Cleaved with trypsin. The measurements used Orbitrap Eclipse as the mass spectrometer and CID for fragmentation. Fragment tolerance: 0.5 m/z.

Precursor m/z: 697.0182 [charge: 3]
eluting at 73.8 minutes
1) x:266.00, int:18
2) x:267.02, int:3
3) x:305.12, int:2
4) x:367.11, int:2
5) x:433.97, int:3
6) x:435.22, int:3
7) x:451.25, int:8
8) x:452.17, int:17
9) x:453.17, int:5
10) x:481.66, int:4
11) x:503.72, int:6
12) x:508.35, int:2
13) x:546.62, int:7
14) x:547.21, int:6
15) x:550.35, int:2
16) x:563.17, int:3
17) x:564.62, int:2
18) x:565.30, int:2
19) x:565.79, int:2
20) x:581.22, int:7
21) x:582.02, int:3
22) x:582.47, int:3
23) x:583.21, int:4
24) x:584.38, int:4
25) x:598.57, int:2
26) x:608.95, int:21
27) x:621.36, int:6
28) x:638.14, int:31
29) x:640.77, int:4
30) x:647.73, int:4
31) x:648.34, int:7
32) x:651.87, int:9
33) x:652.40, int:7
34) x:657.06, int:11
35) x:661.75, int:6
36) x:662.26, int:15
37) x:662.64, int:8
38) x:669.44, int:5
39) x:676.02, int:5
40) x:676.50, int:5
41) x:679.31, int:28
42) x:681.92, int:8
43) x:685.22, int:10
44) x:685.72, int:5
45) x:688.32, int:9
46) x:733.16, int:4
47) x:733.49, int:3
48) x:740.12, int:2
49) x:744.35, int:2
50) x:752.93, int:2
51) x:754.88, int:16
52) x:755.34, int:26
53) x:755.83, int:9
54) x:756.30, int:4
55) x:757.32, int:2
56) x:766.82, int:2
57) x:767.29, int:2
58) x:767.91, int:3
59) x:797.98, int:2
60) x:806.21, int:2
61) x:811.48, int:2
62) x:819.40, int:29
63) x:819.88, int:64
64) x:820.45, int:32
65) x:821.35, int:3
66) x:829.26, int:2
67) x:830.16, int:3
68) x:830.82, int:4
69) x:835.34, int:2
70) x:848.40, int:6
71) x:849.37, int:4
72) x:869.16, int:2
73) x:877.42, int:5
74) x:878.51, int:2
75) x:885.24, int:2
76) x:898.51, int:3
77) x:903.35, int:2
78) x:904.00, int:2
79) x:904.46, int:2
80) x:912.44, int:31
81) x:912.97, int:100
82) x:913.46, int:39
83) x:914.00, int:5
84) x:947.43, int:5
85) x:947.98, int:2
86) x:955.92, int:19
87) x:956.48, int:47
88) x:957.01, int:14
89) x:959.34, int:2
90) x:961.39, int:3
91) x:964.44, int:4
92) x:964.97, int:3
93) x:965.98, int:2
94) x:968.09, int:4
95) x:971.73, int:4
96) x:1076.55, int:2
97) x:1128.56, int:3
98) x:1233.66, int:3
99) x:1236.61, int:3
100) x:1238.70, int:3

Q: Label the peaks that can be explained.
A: 266.00 = y2, 452.17 = y3, 453.17 = y3 13C, 581.22 = y4, 582.02 = y4 13C, 679.31 = y8++, 733.49 = b4, 755.34 = b8++, 819.88 = b9++, 848.40 = b5, 912.97 = b10++, 956.48 = b11++, 961.39 = b6, 1076.55 = b7, 1128.56 = y6

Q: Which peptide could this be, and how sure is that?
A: (tmtpro)-EGELDLDK(tmtpro)EWSC(cam)
Confidence in the match: 99%